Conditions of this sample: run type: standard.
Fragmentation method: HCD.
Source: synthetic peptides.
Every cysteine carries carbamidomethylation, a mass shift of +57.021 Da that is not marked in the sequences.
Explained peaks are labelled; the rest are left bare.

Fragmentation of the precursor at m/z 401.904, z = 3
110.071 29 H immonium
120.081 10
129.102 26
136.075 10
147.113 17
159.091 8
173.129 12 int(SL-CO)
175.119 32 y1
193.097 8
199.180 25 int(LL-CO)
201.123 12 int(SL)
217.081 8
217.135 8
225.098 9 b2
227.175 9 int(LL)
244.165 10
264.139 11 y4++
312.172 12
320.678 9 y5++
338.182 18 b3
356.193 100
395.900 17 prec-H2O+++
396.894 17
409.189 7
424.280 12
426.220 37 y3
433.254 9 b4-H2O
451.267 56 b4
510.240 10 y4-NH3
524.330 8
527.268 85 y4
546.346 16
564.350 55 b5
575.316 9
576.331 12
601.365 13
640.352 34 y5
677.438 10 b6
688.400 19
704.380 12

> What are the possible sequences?
HSLLLLTNHR (near certain)

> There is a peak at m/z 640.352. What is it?
Ion: y5. m/z: 640.352. Corresponds to the last 5 residues (LTNHR), charge 1+.

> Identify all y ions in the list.
y1, y3, y4 and y5.

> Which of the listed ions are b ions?
b2, b3, b4, b5 and b6.